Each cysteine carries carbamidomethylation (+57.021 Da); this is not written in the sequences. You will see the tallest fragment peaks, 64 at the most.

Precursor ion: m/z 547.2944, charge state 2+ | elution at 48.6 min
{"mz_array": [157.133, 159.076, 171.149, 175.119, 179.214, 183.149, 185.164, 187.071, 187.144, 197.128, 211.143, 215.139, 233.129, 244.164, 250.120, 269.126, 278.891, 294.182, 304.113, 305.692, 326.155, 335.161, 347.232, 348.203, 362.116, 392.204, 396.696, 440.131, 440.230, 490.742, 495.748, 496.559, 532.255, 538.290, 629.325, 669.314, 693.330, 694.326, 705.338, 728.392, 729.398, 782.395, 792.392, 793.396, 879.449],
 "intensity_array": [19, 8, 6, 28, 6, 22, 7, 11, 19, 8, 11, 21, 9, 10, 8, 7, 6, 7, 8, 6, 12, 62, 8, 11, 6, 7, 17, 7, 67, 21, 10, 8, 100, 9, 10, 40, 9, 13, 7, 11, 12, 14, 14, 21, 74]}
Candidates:
1. LTPLHPMER (confidence 0.99)
Modified residues: none
Theoretical neutral mass: 1092.5750 Da
Bonds covered: 5 of 8
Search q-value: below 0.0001
Neutral mass: 1092.574 Da
Order taken from the database: L1-T2, P6-E8
Assignments: 175.119 [y1], 183.149 [internal PL-CO], 187.144 [a2], 197.128 [b2-H2O], 211.143 [internal PL], 215.139 [b2], 294.182 [b3-H2O], 326.155 [y5-H2O^2+], 335.161 [y5^2+], 348.203 [internal PLH], 440.230 [y7^2+], 532.255 [y4], 538.290 [p-H2O^2+], 669.314 [y5], 705.338 [internal PLHPME], 782.395 [y6], 879.449 [y7]

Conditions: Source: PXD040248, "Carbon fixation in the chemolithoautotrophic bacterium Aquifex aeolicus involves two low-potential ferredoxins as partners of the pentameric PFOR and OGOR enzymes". The sample was sourced from Aquifex aeolicus. Recorded for this sample: strain: VF5; material: cells; medium: SME mineral medium with thiosulfate under H2/CO2; time: late exponential phase; extract: total protein extract (5% SDS), S-Trap digestion. Proteolysis: trypsin. The instrument in this experiment was Q Exactive; ions were fragmented by HCD.